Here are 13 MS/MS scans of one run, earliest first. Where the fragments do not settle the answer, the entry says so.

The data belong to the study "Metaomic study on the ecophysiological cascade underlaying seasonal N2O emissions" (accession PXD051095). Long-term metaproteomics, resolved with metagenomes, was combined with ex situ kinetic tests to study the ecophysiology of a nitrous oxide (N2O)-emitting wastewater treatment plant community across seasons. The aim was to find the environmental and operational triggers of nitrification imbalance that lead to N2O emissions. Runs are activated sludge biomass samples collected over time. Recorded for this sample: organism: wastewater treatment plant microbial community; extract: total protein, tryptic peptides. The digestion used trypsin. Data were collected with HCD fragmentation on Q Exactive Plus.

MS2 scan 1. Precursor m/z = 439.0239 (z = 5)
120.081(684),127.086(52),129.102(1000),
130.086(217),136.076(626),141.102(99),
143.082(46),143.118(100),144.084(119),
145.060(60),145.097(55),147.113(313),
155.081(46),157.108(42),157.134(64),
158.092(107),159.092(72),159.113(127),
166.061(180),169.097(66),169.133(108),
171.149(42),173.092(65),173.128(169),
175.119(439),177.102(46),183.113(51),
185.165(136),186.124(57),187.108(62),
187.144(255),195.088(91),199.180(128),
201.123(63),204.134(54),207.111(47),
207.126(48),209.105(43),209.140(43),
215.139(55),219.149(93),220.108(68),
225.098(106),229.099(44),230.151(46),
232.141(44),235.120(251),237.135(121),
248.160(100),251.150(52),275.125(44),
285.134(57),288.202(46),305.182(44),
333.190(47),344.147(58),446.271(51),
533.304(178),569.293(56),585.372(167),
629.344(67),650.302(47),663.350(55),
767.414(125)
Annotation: {"y1 +R": 175.119, "y2 +I": 288.202, "y4 +GT": 446.271, "y5 +S": 533.304, "y7 +PH": 767.414, "y1-H2O": 157.108, "y1-NH3": 158.092, "y3-H2O++": 186.124, "a2": 185.165, "immonium F": 120.081}
Best match: LVHGGSEVFHSHHPHSGTIR
Confidence: very likely, 90%
Other contenders: none found
Calculated mass: 2190.0831 Da
Residues the ladder does not order: L1-H13, P14-H15, G17-T18

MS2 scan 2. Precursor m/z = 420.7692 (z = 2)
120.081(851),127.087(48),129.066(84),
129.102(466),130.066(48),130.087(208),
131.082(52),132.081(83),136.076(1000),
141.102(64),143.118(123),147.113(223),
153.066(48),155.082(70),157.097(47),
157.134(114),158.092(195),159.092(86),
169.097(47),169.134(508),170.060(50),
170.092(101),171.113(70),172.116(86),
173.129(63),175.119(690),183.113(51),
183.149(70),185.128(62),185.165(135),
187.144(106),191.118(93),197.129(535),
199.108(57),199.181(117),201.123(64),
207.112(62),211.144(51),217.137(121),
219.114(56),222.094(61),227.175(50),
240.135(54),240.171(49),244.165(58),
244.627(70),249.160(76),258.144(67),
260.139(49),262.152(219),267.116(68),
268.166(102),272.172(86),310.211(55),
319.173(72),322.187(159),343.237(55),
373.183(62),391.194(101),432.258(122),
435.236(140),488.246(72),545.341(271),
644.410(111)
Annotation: {"y1 +R": 175.119, "y2 +S": 262.152, "y3 +G": 319.173, "y4 +L": 432.258, "y5 +I": 545.341, "y6 +V": 644.410, "b2 +VP": 197.129, "y1-NH3": 158.092, "a2": 169.134, "LGS-H2O internal": 240.135, "LGS internal": 258.144, "PVI internal": 310.211}
Best match: VPVILGSR
Confidence: near certain, 98%
Other contenders: none found
Calculated mass: 839.5229 Da
Residues the ladder does not order: V1-P2

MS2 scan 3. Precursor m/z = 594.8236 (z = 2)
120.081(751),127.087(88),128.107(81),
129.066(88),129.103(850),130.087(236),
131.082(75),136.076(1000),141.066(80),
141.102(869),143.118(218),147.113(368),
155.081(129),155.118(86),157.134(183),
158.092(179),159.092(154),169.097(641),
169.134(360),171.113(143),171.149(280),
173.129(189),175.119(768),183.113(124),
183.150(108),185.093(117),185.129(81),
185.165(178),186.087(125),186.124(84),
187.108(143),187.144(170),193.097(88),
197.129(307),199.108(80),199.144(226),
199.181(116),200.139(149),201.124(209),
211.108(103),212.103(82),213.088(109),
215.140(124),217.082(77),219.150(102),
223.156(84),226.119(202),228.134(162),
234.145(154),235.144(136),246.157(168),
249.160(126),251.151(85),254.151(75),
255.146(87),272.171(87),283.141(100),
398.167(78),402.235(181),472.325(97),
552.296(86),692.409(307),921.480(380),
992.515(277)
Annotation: {"y1 +R": 175.119, "y2 +A": 246.157, "y4 +LI": 472.325, "y6 +GY": 692.409, "y9 +GGD": 921.480, "y10 +A": 992.515, "b2 +VP": 197.129, "y1-NH3": 158.092, "a2": 169.134, "AGG internal": 186.087, "PAG internal": 226.119, "PAGG internal": 283.141, "PAGGD internal": 398.167, "immonium Y": 136.076}
Best match: VPAGGDGYLIAR
Confidence: near certain, 99%
Other contenders: none found
Calculated mass: 1187.6299 Da
Residues the ladder does not order: V1-P2, G4-D6, G7-Y8

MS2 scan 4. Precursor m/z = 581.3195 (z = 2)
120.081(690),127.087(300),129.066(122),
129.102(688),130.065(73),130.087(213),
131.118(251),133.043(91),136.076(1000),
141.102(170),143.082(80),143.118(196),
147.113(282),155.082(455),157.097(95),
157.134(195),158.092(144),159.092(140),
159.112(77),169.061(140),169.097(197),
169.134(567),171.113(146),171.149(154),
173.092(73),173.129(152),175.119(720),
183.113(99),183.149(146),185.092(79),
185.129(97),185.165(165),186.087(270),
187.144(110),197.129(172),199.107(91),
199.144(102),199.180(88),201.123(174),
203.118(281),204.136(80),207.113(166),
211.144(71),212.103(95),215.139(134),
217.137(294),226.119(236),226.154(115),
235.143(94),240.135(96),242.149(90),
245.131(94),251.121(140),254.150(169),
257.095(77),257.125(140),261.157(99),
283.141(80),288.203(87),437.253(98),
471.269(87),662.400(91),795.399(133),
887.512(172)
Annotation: {"y1 +R": 175.119, "y3 +YV": 437.253, "y7": 795.399, "b2 +GP": 155.082, "y1-NH3": 158.092, "a2": 127.087, "VAA internal": 242.149, "immonium Y": 136.076}
Best match: GPIVAATDYVR
Confidence: very likely, 85%
Other contenders: none found
Calculated mass: 1160.6190 Da
Residues the ladder does not order: G1-P2, I3-V4, A5-D8, Y9-V10

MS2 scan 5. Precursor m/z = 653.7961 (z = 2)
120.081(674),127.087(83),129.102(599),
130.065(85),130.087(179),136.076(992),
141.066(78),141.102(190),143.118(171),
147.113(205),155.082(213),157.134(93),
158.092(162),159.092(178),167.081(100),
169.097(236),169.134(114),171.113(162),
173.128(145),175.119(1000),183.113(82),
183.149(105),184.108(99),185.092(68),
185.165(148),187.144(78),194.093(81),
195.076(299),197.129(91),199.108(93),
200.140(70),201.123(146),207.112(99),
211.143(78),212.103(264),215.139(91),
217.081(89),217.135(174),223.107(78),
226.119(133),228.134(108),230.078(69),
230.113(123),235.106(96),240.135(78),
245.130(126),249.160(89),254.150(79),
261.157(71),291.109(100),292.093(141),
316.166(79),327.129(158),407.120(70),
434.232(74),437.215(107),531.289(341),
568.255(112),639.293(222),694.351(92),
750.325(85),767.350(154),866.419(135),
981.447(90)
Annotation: {"y1 +R": 175.119, "y3 +FD": 437.215, "y4 +M": 568.255, "y5 +A": 639.293, "y6 +Q": 767.350, "y7 +V": 866.419, "y8 +D": 981.447, "b2 +NP": 212.103, "y1-NH3": 158.092, "y6-NH3": 750.325, "b2-H2O": 194.093, "b2-NH3": 195.076, "a2": 184.108, "PND internal": 327.129, "immonium F": 120.081}
Best match: NPNDVQAMFDR
Confidence: near certain, 99%
Other contenders: none found
Calculated mass: 1305.5772 Da
Residues the ladder does not order: N1-P2, F9-D10

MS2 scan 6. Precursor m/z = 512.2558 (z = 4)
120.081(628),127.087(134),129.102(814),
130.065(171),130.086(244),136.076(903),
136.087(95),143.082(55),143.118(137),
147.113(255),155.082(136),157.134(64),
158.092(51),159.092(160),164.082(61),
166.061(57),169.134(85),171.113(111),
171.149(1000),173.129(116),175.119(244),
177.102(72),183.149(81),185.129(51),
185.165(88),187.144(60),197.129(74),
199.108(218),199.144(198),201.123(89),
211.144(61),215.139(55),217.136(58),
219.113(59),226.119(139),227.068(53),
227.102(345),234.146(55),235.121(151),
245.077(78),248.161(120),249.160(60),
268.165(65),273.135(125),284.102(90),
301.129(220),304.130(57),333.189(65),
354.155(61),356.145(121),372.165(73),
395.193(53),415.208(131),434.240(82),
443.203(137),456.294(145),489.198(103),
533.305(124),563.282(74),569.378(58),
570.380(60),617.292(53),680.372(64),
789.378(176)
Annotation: {"y1 +K": 147.113, "y2 +T": 248.161, "y3 +W": 434.240, "y4 +E": 563.282, "y6 +PE": 789.378, "y6++": 395.193, "b2 +VV": 199.144, "y1-H2O": 129.102, "y1-NH3": 130.086, "a2": 171.149, "AA internal": 143.082, "VA-CO internal": 143.118, "VA internal": 171.113, "PE-CO internal": 199.108, "PE internal": 227.102, "HP internal": 235.121, "YH-CO internal": 273.135, "YH internal": 301.129, "PEE internal": 356.145, "AYH internal": 372.165, "AAYH internal": 443.203, "PEFD internal": 489.198, "PEFDK internal": 617.292, "immonium F": 120.081, "immonium Y": 136.076, "immonium W": 159.092}
Best match: VVAAYHPEFDKPEEWTK
Confidence: very likely, 90%
Other contenders: none found
Calculated mass: 2044.9894 Da
Residues the ladder does not order: A3-K11, P12-E13

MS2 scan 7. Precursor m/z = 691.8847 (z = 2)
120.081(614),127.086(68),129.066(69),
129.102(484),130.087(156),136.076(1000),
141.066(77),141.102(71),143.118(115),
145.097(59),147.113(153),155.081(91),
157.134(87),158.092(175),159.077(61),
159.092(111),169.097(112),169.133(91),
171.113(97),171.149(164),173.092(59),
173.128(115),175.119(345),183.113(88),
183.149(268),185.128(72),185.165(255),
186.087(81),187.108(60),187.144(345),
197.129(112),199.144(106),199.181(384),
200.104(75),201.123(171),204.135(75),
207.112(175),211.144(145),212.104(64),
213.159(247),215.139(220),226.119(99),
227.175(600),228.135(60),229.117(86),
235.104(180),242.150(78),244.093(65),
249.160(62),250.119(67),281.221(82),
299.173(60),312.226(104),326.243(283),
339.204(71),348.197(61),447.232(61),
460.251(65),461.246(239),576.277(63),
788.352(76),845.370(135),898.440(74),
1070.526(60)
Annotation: {"y1 +R": 175.119, "y5": 461.246, "y6 +D": 576.277, "y8 +PD": 788.352, "y9 +G": 845.370, "b2 +IL": 227.175, "b3 +V": 326.243, "y1-NH3": 158.092, "a2": 199.181, "LVV internal": 312.226}
Best match: ILVVLGPDDGTAGR
Confidence: near certain, 99%
Other contenders: none found
Calculated mass: 1381.7565 Da
Residues the ladder does not order: V4-L5, P7-D8, G10-G13

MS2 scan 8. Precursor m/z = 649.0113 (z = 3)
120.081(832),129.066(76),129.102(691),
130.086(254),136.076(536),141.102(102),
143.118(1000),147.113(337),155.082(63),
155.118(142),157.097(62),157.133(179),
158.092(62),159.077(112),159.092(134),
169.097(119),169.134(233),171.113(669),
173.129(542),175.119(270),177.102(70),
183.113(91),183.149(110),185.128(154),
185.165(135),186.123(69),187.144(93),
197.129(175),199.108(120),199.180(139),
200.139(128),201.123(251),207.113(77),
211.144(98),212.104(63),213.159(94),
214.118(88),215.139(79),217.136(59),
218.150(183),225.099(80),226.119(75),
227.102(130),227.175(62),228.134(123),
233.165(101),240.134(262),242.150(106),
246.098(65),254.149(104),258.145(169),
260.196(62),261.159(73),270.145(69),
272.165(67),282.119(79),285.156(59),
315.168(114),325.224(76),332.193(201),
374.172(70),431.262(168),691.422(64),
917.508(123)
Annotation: {"y1 +K": 147.113, "y2 +A": 218.150, "y3 +N": 332.193, "y4 +V": 431.262, "y8": 917.508, "b2 +VA": 171.113, "b3 +S": 258.145, "y1-H2O": 129.102, "y1-NH3": 130.086, "y2-H2O": 200.139, "y2-NH3": 201.123, "y3-NH3": 315.168, "b3-H2O": 240.134, "a2": 143.118, "VG internal": 157.097, "AS internal": 159.077, "IV-CO internal": 185.165, "VN-CO internal": 186.123, "PE-CO internal": 199.108, "NP internal": 212.104, "IV internal": 213.159, "VN internal": 214.118, "SH internal": 225.099, "PE internal": 227.102, "FI-CO internal": 233.165, "FI internal": 261.159, "GSH internal": 282.119, "VNA internal": 285.156, "PEF internal": 374.172, "immonium F": 120.081, "immonium Y": 136.076}
Best match: VASIVGSHYNPEFIVNAK
Confidence: very likely, 90%
Other contenders: none found
Calculated mass: 1944.0105 Da
Residues the ladder does not order: V1-A2, I4-N10, P11-I14

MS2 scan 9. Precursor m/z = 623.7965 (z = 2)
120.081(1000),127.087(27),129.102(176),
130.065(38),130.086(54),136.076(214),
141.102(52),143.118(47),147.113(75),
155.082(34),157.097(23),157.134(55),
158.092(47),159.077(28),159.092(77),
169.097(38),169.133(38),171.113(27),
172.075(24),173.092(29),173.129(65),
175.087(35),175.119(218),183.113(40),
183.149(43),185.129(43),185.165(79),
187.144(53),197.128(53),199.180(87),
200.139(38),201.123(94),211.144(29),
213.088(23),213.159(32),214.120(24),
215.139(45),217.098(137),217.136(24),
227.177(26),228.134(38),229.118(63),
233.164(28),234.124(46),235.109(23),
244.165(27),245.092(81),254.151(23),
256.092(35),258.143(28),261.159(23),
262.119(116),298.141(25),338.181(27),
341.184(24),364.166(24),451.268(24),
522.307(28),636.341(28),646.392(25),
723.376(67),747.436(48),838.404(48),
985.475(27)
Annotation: {"y1 +R": 175.119, "y2 +Y": 338.181, "y3 +L": 451.268, "y4 +A": 522.307, "y5 +N": 636.341, "y6 +S": 723.376, "y7 +D": 838.404, "y8 +F": 985.475, "b2 +FN": 262.119, "y1-NH3": 158.092, "b2-NH3": 245.092, "a2": 234.124, "AL-CO internal": 157.134, "AL internal": 185.129, "immonium F": 120.081, "immonium Y": 136.076}
Best match: FNFDSNALYR
Confidence: near certain, 99%
Other contenders: none found
Calculated mass: 1245.5778 Da
Residues the ladder does not order: F1-N2

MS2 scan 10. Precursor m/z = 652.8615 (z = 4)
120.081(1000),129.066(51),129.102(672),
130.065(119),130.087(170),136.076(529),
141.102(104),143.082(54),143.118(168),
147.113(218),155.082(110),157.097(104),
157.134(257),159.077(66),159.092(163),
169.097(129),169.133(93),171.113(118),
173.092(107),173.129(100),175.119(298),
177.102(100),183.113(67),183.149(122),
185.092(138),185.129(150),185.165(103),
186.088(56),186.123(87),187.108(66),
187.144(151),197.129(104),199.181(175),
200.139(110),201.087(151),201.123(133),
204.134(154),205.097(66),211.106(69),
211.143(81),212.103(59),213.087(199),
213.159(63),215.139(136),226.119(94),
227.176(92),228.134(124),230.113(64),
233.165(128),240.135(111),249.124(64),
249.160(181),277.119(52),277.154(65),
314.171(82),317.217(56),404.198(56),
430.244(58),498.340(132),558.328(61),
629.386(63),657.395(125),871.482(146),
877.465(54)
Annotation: {"y1 +K": 147.113, "y2 +G": 204.134, "y3 +I": 317.217, "b6": 558.328, "b7 +V": 657.395, "y1-H2O": 129.102, "y1-NH3": 130.087, "y2-H2O": 186.123, "y2-NH3": 187.108}
Best match: KTASGIVIPDSAAEKPDQGEILAIGK
Confidence: toss-up, 60%
Other contenders: none found

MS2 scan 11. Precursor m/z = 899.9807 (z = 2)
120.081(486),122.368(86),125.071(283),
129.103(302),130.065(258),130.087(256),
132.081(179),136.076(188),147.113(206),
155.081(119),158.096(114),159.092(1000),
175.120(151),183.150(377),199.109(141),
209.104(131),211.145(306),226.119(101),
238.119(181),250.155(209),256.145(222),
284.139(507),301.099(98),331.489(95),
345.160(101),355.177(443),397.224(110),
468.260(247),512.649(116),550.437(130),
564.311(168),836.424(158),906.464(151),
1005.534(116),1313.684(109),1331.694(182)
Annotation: {"y1 +K": 147.113, "y5": 564.311, "y8 +NVE": 906.464, "y9 +V": 1005.534, "y12 +PTQ": 1331.694, "b2 +LP": 211.145, "b3 +W": 397.224, "b4 +A": 468.260, "y1-H2O": 129.103, "y1-NH3": 130.087, "y12-H2O": 1313.684, "a2": 183.150, "PT internal": 199.109, "PW-CO internal": 256.145, "PW internal": 284.139, "PWA internal": 355.177, "immonium F": 120.081, "immonium W": 159.092}
Best match: LPWAPTQVNVENFGVK
Confidence: very likely, 90%
Other contenders: none found
Calculated mass: 1797.9414 Da
Residues the ladder does not order: L1-P2, P5-Q7, N9-E11, N12-V15

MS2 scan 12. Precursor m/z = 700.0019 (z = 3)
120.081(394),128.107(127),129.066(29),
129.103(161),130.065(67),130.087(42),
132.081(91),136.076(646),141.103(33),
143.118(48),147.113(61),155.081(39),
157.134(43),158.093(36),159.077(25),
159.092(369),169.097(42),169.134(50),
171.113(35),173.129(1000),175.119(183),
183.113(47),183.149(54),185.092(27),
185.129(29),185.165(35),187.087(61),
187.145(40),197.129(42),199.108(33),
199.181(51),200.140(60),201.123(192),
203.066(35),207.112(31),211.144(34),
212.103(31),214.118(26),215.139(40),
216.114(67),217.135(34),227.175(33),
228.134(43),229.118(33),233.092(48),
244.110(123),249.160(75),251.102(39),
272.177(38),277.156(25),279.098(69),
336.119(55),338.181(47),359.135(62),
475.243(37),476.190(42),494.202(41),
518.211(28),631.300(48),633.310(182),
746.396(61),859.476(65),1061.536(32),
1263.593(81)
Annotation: {"y1 +R": 175.119, "y2 +Y": 338.181, "y3 +H": 475.243, "y5 +GT": 633.310, "y6 +I": 746.396, "y7 +L": 859.476, "y9 +SD": 1061.536, "y11 +SD": 1263.593, "b2 +SI": 201.123, "y1-NH3": 158.093, "b2-H2O": 183.113, "a2": 173.129, "IG-CO internal": 143.118, "GT internal": 159.077, "IG internal": 171.113, "LI-CO internal": 199.181, "SD internal": 203.066, "GW-CO internal": 216.114, "LI internal": 227.175, "DL internal": 229.118, "GW internal": 244.110, "IY-CO internal": 249.160, "YD-CO internal": 251.102, "IY internal": 277.156, "YD internal": 279.098, "YDG internal": 336.119, "DGW internal": 359.135, "immonium Y": 136.076, "immonium W": 159.092}
Best match: SIYDGWISDSDLIGTHYR
Confidence: near certain, 99%
Other contenders: none found
Calculated mass: 2096.9803 Da
Residues the ladder does not order: S1-I2, Y3-I7, S8-D9, S10-D11, G14-T15

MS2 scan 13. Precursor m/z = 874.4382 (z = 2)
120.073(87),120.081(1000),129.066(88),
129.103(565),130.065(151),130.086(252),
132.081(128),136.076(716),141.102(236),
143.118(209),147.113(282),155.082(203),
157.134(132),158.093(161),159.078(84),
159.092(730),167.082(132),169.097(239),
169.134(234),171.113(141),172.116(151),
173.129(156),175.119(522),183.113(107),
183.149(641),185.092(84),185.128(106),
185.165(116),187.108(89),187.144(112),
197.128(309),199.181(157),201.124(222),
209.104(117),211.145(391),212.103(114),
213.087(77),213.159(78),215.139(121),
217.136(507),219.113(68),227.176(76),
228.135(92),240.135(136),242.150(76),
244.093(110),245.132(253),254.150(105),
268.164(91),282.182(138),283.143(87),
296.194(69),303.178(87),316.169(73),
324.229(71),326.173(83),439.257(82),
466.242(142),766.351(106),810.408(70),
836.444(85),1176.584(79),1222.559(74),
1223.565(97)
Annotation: {"y1 +R": 175.119, "y3 +AG": 303.178, "y4 +Y": 466.242, "y7 +AND": 766.351, "y11": 1222.559, "b2 +MI": 245.132, "b3 +A": 316.169, "y1-NH3": 158.093, "a2": 217.136, "IAP internal": 282.182, "PIL internal": 324.229, "PILD internal": 439.257, "immonium Y": 136.076, "y11 M+1": 1223.565}
Best match: MIAPILDDIANDYAGR
Confidence: toss-up, 45%
Other contenders: MIAPLLDDIANDYAGR (toss-up, 45%)
The sequence fits with Ile and with Leu.